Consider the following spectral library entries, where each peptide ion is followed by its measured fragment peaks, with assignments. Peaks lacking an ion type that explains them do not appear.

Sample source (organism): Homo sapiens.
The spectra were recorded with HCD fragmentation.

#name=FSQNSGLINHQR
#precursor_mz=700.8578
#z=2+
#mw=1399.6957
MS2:
1. 110.072=148 [imm. H]
2. 120.081=411 [imm. F]
3. 175.120=538 [y_1]
4. 207.115=149 [a_2]
5. 303.177=214 [y_2]
6. 440.238=275 [y_3]
7. 554.282=1000 [y_4]
8. 667.368=880 [y_5]
9. 837.475=824 [y_7]
10. 924.506=941 [y_8]
11. 1021.525=203 [y_9-NH3]
12. 1038.551=864 [y_9]
//
ID confidence: 0.99

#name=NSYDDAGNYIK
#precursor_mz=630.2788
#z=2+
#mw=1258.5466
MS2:
1. 129.066=135 [internal AG]
2. 129.102=183 [y_1-H2O]
3. 130.087=108 [y_1-NH3]
4. 136.076=821 [imm. Y]
5. 147.113=210 [y_1]
6. 174.087=584 [a_2]
7. 184.071=114 [b_2-H2O]
8. 185.056=67 [b_2-NH3]
9. 202.082=422 [b_2]
10. 223.108=310 [internal SY-CO]
11. 231.062=72 [internal DD]
12. 233.092=71 [internal SY-H2O]
13. 243.109=59 [internal AGN]
14. 251.102=112 [internal SY]
15. 260.197=156 [y_2]
16. 279.097=61 [internal YD]
17. 335.137=111 [internal GNY]
18. 347.135=164 [b_3-H2O]
19. 348.121=98 [b_3-NH3]
20. 365.146=198 [b_3]
21. 394.125=72 [internal YDD]
22. 406.173=36 [internal AGNY]
23. 423.261=141 [y_3]
24. 537.301=75 [y_4]
25. 594.326=383 [y_5]
26. 665.361=497 [y_6]
27. 780.387=538 [y_7]
28. 877.412=95 [y_8-H2O]
29. 895.416=1000 [y_8]
30. 1040.474=34 [y_9-H2O]
31. 1058.478=646 [y_9]
32. 1145.508=64 [y_10]
//
ID confidence: 0.99